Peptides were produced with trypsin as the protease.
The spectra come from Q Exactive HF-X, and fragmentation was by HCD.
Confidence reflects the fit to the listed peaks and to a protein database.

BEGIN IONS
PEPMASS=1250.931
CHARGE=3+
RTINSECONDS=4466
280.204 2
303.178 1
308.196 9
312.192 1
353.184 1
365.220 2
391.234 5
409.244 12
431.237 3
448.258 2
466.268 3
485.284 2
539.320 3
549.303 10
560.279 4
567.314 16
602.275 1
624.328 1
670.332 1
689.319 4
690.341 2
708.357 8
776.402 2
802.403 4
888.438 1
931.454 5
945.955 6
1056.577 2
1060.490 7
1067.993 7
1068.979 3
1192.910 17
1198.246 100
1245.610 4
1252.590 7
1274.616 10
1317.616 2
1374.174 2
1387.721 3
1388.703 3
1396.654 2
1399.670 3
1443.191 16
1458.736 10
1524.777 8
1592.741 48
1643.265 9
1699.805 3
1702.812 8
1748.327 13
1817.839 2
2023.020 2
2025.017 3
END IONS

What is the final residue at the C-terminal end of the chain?
Arginine, R.

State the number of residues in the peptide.
Length: 35 residues.

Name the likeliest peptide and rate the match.
GTPPLTPSDSPQARPAASAMDEDALTLEELEEQQR 0.99

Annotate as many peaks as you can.
y2 303.178, int(PPL) 308.196, int(PLT) 312.192, b4 353.184, int(TPPL) 409.244, y3 431.237, b5-H2O 448.258, b5 466.268, a6 539.320, b6-H2O 549.303, y4 560.279, b6 567.314, y5 689.319, y6 802.403, y7 931.454, y8 1060.490, y33³⁺ 1198.246, y10 1274.616, y11 1387.721, y25²⁺ 1399.670, y26²⁺ 1443.191, y12 1458.736, y29²⁺ 1592.741, y30²⁺ 1643.265, y31²⁺ 1699.805, y14 1702.812, y32²⁺ 1748.327, y15 1817.839